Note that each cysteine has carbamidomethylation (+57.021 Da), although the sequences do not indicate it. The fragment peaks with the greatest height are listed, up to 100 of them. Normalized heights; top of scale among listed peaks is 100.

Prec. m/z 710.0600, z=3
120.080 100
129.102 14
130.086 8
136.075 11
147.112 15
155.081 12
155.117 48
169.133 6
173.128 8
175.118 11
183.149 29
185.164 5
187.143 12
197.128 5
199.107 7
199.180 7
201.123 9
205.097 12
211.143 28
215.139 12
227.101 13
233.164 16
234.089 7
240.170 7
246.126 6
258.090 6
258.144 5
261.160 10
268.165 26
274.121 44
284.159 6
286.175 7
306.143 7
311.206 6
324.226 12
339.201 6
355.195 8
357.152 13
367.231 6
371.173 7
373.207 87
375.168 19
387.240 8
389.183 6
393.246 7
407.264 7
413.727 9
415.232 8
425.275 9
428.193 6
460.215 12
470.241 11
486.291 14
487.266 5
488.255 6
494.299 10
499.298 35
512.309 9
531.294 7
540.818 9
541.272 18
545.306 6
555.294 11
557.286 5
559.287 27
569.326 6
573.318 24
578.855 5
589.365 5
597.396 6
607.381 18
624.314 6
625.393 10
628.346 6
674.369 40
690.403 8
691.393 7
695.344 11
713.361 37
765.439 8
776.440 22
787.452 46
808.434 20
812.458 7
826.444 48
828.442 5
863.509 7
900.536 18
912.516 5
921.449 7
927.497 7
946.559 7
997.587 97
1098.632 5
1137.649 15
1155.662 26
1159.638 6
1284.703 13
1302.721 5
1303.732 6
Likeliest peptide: [+43.0058]-VMTIAPGLFGTPLLTSLPEK
Confidence: 99%
Next best: none in contention
Modifications: carbamylation on the N-terminus
Calculated monoisotopic mass: 2127.1650 Da
Error: -3.2 ppm
Explained intensity: 75%
Organism: Homo sapiens
Neutral mass: 2127.158 Da
Peak assignments: 120.080 is imm(F), 129.102 is y1-H2O+, 130.086 is y1-NH3+, 147.112 is y1+, 155.081 is internal PG, 173.128 is internal SL-CO, 183.149 is internal PL-CO, 187.143 is internal TI-CO, 197.128 is internal TI-H2O, 199.107 is internal TP, 201.123 is internal SL, 205.097 is internal FG, 211.143 is internal PL, 215.139 is internal TI, 227.101 is internal PE, 233.164 is internal LF-CO, 246.126 is a2+, 258.144 is y2-H2O+, 261.160 is internal LF, 268.165 is internal PGL, 274.121 is b2+, 286.175 is internal TIA, 306.143 is internal FGT, 324.226 is internal PLL, 339.201 is internal IAPG, 355.195 is y3-H2O+, 373.207 is y3+, 375.168 is b3+, 415.232 is internal PGLF, 425.275 is internal TPLL, 470.241 is b4-H2O+, 486.291 is y4+, 488.255 is b4+, 499.298 is y9++, 512.309 is internal PLLTS, 531.294 is a5+, 540.818 is y10-H2O++, 541.272 is b5-H2O+, 559.287 is b5+, 569.326 is y11-H2O++, 573.318 is y5+, 625.393 is internal PLLTSL, 674.369 is y6+, 713.361 is b7+, 776.440 is y15-H2O++, 787.452 is y7+, 808.434 is b8-H2O+, 826.444 is b8+, 900.536 is y8+, 997.587 is y9+, 1098.632 is y10+, 1137.649 is y11-H2O+, 1155.662 is y11+, 1284.703 is y12-H2O+, 1302.721 is y12+, 1303.732 is y12+ isotope

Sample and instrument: The origin of the sample is Homo sapiens. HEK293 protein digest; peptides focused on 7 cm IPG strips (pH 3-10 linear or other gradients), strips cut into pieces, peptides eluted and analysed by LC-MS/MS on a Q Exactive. Sample conditions: run type: fraction series; strain: HEK293; material: cells; dose: 1 mg peptide; fraction: 03. Proteins were subjected to digestion with trypsin. Which fragmentation method? HCD.